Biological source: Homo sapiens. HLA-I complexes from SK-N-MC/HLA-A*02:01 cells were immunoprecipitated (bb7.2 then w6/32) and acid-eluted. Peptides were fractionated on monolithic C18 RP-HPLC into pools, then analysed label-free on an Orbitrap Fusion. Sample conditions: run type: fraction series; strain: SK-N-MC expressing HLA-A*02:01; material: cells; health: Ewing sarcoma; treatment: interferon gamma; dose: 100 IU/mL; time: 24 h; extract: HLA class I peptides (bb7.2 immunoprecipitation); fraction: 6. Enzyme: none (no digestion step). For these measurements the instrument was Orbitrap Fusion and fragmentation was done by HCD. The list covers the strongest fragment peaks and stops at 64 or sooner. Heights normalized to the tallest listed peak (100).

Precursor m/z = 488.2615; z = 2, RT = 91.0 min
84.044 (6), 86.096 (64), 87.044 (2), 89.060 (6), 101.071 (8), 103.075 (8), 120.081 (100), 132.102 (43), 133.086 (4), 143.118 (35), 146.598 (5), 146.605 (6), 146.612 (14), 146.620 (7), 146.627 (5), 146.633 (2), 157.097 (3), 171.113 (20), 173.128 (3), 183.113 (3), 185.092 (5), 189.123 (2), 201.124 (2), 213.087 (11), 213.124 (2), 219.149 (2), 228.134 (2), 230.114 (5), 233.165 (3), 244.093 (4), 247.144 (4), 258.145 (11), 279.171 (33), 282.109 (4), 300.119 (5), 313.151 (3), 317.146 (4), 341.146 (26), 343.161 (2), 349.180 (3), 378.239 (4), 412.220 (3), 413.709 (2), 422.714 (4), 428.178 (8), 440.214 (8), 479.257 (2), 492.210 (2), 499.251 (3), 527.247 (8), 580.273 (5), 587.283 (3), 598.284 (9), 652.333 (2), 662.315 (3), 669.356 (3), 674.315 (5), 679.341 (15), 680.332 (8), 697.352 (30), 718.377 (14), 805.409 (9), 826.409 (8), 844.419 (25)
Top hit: GLGDPGSLFL, almost certain
Elemental formula: C45H70N10O14; Calculated mass: 974.5073 Da; Error: +1.2 ppm; Bond coverage: 6 of 9; Observed mass: 974.508 Da; Order not fixed by the main ion series: G1-L2, G6-L8
Ion assignments:
84.044 6 ?
86.096 64 imm. L/I
87.044 2 ?
89.060 6 ?
101.071 8 ?
103.075 8 ?
120.081 100 imm. F
132.102 43 y1
133.086 4 ?
143.118 35 a2
146.598 5 ?
146.605 6 ?
146.612 14 ?
146.620 7 ?
146.627 5 ?
146.633 2 ?
157.097 3 ?
171.113 20 b2
173.128 3 int SL-CO
183.113 3 int SL-H2O
185.092 5 int DP-CO
189.123 2 ?
201.124 2 int SL
213.087 11 int DP
213.124 2 ?
219.149 2 ?
228.134 2 b3
230.114 5 ?
233.165 3 ?
244.093 4 ?
247.144 4 ?
258.145 11 int GSL
279.171 33 y2
282.109 4 ?
300.119 5 ?
313.151 3 ?
317.146 4 ?
341.146 26 ?
343.161 2 b4
349.180 3 ?
378.239 4 ?
412.220 3 a5
413.709 2 ?
422.714 4 ?
428.178 8 ?
440.214 8 b5
479.257 2 precursor-H2O++
492.210 2 ?
499.251 3 ?
527.247 8 ?
580.273 5 ?
587.283 3 ?
598.284 9 ?
652.333 2 ?
662.315 3 ?
669.356 3 a8
674.315 5 ?
679.341 15 b8-H2O
680.332 8 ?
697.352 30 b8
718.377 14 ?
805.409 9 y8
826.409 8 b9-H2O
844.419 25 b9